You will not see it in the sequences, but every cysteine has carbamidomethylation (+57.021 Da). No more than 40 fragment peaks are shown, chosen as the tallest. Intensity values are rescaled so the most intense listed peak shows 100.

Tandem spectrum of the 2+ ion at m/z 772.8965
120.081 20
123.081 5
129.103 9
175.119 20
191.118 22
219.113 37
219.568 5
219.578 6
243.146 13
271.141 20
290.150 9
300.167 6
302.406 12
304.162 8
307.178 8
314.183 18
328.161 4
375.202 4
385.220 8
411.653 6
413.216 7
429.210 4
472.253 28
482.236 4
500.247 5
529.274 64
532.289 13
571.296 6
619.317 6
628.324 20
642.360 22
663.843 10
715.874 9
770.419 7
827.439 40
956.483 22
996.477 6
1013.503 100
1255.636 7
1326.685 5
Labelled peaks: 1013.503 y10, 529.274 y5, 827.439 y8, 219.113 b2, 472.253 y4, 956.483 y9, 191.118 a2, 642.360 y6, 120.081 imm F, 628.324 y11 2+, 175.119 y1, 314.183 internal AK[GG], 532.289 b4, 663.843 y12 2+, 290.150 b3, 304.162 y2, 385.220 internal AAK[GG], 770.419 y7, 1255.636 y11, 571.296 b5-H2O, 619.317 y11-H2O 2+, 300.167 internal K[GG]G, 996.477 y10-NH3, 500.247 b9-NH3 2+, 1326.685 y12, 429.210 internal K[GG]GE, 375.202 y3
Leading candidate: FAAK[GG]GEGQLGPAER, 99%
Mods: a diglycine remnant of ubiquitin on K4 | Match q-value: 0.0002 | Protein: Elongation factor 2 (EEF2, P13639) | Position in protein: 236-249

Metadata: The biological source of the sample is Homo sapiens. The sample: strain: U2OS; material: cells; treatment: MG132 (proteasome inhibitor); dose: 10 µM; time: 4 h; medium: DMEM with 10% fetal bovine serum; extract: diGly (K-ε-GG) antibody enrichment; fraction: pool P1. The sample was digested using trypsin. Tandem mass spectra were obtained on Q Exactive by means of HCD fragmentation.